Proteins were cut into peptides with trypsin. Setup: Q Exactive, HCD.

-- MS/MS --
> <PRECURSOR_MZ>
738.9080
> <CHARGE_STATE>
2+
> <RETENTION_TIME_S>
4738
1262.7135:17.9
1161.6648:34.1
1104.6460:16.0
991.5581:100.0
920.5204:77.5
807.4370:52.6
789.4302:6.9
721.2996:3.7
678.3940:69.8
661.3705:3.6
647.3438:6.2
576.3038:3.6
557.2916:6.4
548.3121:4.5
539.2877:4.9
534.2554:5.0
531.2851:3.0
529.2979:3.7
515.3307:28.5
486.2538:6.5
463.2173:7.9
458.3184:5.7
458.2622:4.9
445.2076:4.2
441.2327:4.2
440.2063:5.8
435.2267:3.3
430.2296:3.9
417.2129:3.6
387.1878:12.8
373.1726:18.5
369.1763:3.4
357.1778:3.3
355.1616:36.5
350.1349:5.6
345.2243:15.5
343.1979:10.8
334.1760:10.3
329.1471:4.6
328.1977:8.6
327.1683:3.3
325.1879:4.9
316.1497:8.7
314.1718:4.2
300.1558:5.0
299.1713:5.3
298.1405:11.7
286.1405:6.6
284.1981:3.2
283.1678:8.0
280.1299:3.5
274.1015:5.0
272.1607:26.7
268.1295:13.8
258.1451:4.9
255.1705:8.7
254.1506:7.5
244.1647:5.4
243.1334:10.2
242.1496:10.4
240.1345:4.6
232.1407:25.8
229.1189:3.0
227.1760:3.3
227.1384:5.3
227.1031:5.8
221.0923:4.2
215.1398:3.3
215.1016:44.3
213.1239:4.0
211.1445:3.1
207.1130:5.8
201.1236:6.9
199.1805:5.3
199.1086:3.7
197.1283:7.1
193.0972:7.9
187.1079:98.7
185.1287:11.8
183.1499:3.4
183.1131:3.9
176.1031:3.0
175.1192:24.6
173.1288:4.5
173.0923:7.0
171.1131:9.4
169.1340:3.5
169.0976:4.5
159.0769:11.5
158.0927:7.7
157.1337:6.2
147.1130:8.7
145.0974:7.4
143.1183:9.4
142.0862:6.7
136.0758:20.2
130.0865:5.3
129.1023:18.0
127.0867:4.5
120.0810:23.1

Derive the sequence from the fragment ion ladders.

The precursor ion (m/z 738.9080, charge 2+) has a neutral mass of 1475.801 Da.

Beginning at water plus a proton (19.018), read the y ions from the C-terminus:
y1 175.1192: +156.1014 = R
y2 232.1407: +57.0215 = G
y3 345.2243: +113.0836 = L/I
y5 515.3307: +170.1064 = a gap consistent with A + V, or G + L/I
y6 678.3940: +163.0633 = Y
y7 807.4370: +129.0430 = E
y8 920.5204: +113.0834 = L/I
y9 991.5581: +71.0377 = A
y10 1104.6460: +113.0879 = L/I
y11 1161.6648: +57.0188 = G
y12 1262.7135: +101.0487 = T
Beyond the last y ion, up to the whole peptide (MH+): 214.10 = a gap consistent with D + V

b ladder, read from the N-terminal end, beginning with a proton (1.007):
b2 215.1016: +214.0943 = a gap consistent with D + V
b3 316.1497: +101.0481 = T
b4 373.1726: +57.0229 = G
b5 486.2538: +113.0812 = L/I
b6 557.2916: +71.0378 = A

These singly charged ions give only part of the sequence: [214.0943 Da]TGLALEY[170.1064 Da]LGR. Read L as L or I.

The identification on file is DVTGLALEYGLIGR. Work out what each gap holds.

214.0943 Da is DV, whose residues add up to 214.095.
170.1064 Da is GL, whose residues add up to 170.106.
The peptide's calculated mass is 1475.798 Da.

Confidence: secure
Annotated peaks:
136.08 immonium Y
143.12 internal GL-28
157.13 internal LA-28
158.09 y1-17
159.08 internal TG
171.11 internal GL
173.13 internal VT-28
175.12 y1
183.11 internal VT-18
185.13 internal LA
187.11 a2
193.10 internal YG-28
199.18 internal LI-28
201.12 internal VT
215.10 b2
215.14 internal LE-28
221.09 internal YG
227.18 internal LI
232.14 y2
240.13 internal VTG-18
242.15 internal GLA
243.13 internal LE
254.15 internal TGL-18
258.15 internal VTG
272.16 internal TGL
284.20 internal GLI
298.14 b3-18
314.17 internal ALE
316.15 b3
328.20 y3-17
334.18 internal YGL
343.20 internal TGLA
345.22 y3
350.13 internal EYG
355.16 b4-18
373.17 b4
458.26 a5
463.22 internal LEYG
486.25 b5
515.33 y5
529.30 a6
539.29 b6-18
557.29 b6
661.37 y6-17
678.39 y6
789.43 y7-18
807.44 y7
920.52 y8
991.56 y9
1104.65 y10
1161.66 y11
1262.71 y12